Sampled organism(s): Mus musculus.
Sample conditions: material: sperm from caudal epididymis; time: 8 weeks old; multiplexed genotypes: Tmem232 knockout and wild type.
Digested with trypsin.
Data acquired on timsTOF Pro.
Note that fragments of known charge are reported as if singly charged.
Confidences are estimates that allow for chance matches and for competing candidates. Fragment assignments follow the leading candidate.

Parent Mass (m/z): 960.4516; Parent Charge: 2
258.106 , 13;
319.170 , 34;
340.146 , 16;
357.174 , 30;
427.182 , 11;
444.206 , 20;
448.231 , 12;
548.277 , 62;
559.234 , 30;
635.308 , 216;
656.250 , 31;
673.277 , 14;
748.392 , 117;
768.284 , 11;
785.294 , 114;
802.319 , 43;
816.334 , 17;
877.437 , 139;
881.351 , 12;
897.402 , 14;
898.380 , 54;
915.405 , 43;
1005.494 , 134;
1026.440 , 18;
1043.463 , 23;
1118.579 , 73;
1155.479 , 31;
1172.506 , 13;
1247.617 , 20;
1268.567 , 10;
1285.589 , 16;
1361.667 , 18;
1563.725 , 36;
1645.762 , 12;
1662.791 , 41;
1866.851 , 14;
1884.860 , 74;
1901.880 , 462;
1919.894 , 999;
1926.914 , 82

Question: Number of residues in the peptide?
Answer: 17 amino acid residues.

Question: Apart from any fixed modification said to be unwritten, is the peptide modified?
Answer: The answer is no.

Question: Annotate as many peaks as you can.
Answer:
m/z 319.17: y3 +GSR
m/z 548.28: y5 +TQ
m/z 635.31: y6 +S
m/z 748.39: y7 +L
m/z 877.44: y8 +E
m/z 1005.49: y9 +Q
m/z 1118.58: y10 +L
m/z 1247.62: y11 +E
m/z 1361.67: y12 +N
m/z 1563.73: y14 +SD
m/z 1662.79: y15 +V
m/z 258.11: b2 +QE
m/z 357.17: b3 +V
m/z 444.21: b4 +S
m/z 559.23: b5 +D
m/z 673.28: b6 +N
m/z 802.32: b7 +E
m/z 915.41: b8 +L
m/z 1043.46: b9 +Q
m/z 1172.51: b10 +E
m/z 1285.59: b11 +L
m/z 1645.76: y15-NH3
m/z 340.15: b3-NH3
m/z 427.18: b4-NH3
m/z 656.25: b6-NH3
m/z 785.29: b7-NH3
m/z 897.40: b8-H2O
m/z 898.38: b8-NH3
m/z 1026.44: b9-NH3
m/z 1155.48: b10-NH3
m/z 1268.57: b11-NH3
m/z 1919.89: p

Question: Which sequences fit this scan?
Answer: QEVSDNELQELSTQGSR
Probability: 99%

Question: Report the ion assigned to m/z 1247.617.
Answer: mz=1247.617; ion=y11; description=the last 11 residues (ELQELSTQGSR), charge 1+

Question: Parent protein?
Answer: Clusterin (Clu, Q06890), residues 23 to 39.